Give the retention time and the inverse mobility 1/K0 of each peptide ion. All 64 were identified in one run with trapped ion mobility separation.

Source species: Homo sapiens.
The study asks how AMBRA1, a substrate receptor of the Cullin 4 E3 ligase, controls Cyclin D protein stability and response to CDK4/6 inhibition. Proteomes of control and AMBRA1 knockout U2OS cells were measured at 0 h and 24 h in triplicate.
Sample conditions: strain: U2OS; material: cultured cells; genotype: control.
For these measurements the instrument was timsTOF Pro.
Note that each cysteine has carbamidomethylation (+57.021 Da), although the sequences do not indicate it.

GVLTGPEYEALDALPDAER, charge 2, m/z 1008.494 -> 1/K0 1.182, RT 26.0 min
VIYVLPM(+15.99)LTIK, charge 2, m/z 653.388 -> 1/K0 1.008, RT 28.5 min
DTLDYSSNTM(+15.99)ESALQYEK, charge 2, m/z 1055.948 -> 1/K0 1.176, RT 16.9 min
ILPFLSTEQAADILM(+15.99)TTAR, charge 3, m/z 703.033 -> 1/K0 0.955, RT 33.8 min
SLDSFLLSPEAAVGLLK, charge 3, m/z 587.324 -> 1/K0 0.922, RT 36.6 min
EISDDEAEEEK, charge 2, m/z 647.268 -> 1/K0 0.940, RT 4.1 min
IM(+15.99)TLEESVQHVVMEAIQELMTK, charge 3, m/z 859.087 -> 1/K0 0.991, RT 47.0 min
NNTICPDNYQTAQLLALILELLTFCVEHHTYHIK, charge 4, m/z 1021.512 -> 1/K0 1.186, RT 46.9 min
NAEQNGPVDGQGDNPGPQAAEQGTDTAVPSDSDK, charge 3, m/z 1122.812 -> 1/K0 1.092, RT 13.2 min
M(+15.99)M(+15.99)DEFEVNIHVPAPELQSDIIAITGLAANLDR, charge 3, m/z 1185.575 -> 1/K0 1.180, RT 41.0 min
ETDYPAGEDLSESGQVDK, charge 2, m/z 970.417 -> 1/K0 1.127, RT 13.2 min
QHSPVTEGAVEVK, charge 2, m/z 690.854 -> 1/K0 0.978, RT 8.5 min
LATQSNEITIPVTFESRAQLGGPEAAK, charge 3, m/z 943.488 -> 1/K0 1.053, RT 24.3 min
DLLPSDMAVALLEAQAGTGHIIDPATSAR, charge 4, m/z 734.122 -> 1/K0 0.944, RT 37.5 min
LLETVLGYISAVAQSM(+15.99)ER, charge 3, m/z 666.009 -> 1/K0 0.966, RT 38.0 min
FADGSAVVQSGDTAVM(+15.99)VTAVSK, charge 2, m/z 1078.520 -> 1/K0 1.234, RT 19.3 min
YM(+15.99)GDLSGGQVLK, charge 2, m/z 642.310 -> 1/K0 0.959, RT 13.0 min
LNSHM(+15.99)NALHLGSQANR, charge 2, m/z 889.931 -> 1/K0 1.122, RT 8.1 min
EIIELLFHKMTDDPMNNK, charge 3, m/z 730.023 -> 1/K0 0.952, RT 27.6 min
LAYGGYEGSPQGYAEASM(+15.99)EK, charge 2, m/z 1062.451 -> 1/K0 1.189, RT 16.1 min
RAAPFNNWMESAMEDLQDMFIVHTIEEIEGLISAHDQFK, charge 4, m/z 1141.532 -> 1/K0 1.260, RT 47.0 min
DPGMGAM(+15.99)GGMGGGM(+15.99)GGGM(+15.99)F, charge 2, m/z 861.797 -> 1/K0 1.060, RT 16.7 min
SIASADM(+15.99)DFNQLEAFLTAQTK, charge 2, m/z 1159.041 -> 1/K0 1.266, RT 34.3 min
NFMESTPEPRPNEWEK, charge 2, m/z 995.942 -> 1/K0 1.153, RT 17.2 min
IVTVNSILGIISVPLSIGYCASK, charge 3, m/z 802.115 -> 1/K0 0.961, RT 43.5 min
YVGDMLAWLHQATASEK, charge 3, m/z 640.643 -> 1/K0 0.903, RT 29.1 min
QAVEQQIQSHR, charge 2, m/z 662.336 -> 1/K0 0.954, RT 5.7 min
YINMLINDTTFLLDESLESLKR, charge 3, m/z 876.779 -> 1/K0 1.075, RT 41.4 min
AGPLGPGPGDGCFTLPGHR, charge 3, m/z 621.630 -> 1/K0 0.874, RT 20.0 min
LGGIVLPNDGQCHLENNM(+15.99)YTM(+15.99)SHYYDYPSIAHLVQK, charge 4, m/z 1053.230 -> 1/K0 1.156, RT 25.2 min
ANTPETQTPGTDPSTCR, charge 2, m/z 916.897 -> 1/K0 1.091, RT 7.5 min
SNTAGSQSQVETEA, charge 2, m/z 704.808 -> 1/K0 0.931, RT 5.7 min
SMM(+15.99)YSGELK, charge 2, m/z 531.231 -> 1/K0 0.861, RT 6.2 min
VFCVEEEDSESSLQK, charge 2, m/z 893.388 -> 1/K0 1.084, RT 15.2 min
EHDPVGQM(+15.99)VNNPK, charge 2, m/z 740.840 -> 1/K0 0.981, RT 4.9 min
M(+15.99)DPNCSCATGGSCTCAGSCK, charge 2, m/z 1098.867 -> 1/K0 1.192, RT 4.8 min
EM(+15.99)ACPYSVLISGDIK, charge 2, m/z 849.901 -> 1/K0 1.080, RT 23.5 min
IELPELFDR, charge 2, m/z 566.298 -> 1/K0 0.882, RT 26.4 min
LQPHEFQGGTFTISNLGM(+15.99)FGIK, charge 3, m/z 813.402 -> 1/K0 0.975, RT 28.1 min
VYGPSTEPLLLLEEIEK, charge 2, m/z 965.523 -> 1/K0 1.172, RT 35.9 min
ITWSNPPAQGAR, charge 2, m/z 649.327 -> 1/K0 0.929, RT 12.8 min
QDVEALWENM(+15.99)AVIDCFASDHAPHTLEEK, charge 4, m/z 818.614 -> 1/K0 1.051, RT 28.0 min
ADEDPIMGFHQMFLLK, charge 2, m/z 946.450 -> 1/K0 1.170, RT 30.0 min
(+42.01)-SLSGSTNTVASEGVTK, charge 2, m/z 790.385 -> 1/K0 1.054, RT 20.5 min
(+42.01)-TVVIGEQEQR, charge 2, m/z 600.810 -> 1/K0 0.921, RT 23.2 min
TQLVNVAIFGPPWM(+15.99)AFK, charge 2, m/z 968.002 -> 1/K0 1.160, RT 34.7 min
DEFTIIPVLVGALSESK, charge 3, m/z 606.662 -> 1/K0 0.932, RT 40.4 min
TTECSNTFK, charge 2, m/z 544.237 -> 1/K0 0.858, RT 0.3 min
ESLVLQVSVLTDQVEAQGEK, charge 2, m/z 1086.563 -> 1/K0 1.232, RT 29.6 min
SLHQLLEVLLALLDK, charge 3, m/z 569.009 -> 1/K0 0.869, RT 47.0 min
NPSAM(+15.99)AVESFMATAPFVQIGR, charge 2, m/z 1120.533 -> 1/K0 1.248, RT 32.6 min
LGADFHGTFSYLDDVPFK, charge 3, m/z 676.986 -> 1/K0 0.856, RT 28.7 min
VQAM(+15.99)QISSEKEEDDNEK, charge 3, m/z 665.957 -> 1/K0 0.918, RT 5.3 min
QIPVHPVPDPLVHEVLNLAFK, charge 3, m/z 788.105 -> 1/K0 0.956, RT 33.6 min
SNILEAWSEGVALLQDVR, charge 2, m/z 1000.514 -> 1/K0 1.189, RT 40.3 min
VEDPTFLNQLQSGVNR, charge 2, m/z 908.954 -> 1/K0 1.134, RT 23.0 min
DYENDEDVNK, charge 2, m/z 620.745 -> 1/K0 0.924, RT 4.0 min
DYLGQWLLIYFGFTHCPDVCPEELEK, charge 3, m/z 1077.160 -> 1/K0 1.086, RT 43.0 min
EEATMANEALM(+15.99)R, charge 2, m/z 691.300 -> 1/K0 0.971, RT 11.5 min
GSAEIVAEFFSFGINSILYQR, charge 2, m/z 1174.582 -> 1/K0 1.267, RT 45.2 min
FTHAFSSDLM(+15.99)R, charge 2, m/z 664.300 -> 1/K0 0.980, RT 12.4 min
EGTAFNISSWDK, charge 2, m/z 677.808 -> 1/K0 0.962, RT 20.9 min
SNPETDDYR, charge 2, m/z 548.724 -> 1/K0 0.869, RT 1.3 min
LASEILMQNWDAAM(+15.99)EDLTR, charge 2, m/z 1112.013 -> 1/K0 1.231, RT 30.5 min